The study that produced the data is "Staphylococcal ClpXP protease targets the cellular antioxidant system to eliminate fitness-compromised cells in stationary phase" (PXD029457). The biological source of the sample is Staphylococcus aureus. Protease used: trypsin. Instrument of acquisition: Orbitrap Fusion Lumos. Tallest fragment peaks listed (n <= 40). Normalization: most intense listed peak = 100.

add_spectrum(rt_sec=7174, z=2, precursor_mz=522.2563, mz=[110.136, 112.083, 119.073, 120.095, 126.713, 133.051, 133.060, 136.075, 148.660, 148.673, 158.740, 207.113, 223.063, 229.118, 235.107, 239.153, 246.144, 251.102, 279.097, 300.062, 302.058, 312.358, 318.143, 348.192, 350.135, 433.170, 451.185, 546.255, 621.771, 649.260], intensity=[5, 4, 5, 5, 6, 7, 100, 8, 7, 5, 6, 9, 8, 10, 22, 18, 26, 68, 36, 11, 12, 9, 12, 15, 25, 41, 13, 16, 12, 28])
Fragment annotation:
133.06	y1
136.08	imm Y
207.11	int YA-CO
229.12	y2-NH3
235.11	int YA
246.14	y2
251.10	a2
279.10	b2
348.19	int ISF
350.14	b3
433.17	b4-H2O
451.19	b4
546.26	b5-H2O
Sequence: DYATISFLN
Estimated confidence: 99%
PTMs: none; Precursor error: +0.9 ppm; Explained intensity: 71%; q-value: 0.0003; Source protein: Bacterial non-heme ferritin (ftnA, Q99SZ3); Taxon: Staphylococcus aureus; Cleavage: one end was not made by the enzyme